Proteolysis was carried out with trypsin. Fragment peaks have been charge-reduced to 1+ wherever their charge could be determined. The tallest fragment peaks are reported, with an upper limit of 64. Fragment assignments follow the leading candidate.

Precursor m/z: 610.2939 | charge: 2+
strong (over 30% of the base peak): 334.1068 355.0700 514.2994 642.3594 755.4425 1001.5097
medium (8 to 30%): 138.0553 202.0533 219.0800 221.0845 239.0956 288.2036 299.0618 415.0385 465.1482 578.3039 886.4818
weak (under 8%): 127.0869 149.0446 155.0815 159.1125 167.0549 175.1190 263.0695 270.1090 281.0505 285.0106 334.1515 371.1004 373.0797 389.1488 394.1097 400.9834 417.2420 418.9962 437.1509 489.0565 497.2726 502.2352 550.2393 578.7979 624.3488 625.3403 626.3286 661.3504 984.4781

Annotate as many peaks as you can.
175.1190 y1 +R | 288.2036 y2 +L | 417.2420 y3 +E | 514.2994 y4 +P | 642.3594 y5 +Q | 755.4425 y6 +I | 886.4818 y7 +M | 1001.5097 y8 +D | 219.0800 b2 +AM(ox) | 334.1068 b3 +D | 465.1482 b4 +M | 497.2726 y4-17 | 624.3488 y5-18 | 984.4781 y8-17 | 155.0815 b2-64 | 270.1090 b3-64 | 437.1509 a4 | 263.0695 int(M(ox)D) | 394.1097 int(M(ox)DM)

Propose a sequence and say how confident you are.
AM(ox)DMIQPELR
Assignment confidence: high

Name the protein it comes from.
Vacuolar protein sorting-associated protein 28 homolog (Vps28, A0A1V0JHV2, Spodoptera frugiperda), residues 137 to 146; number of other genes with the same peptide: 1.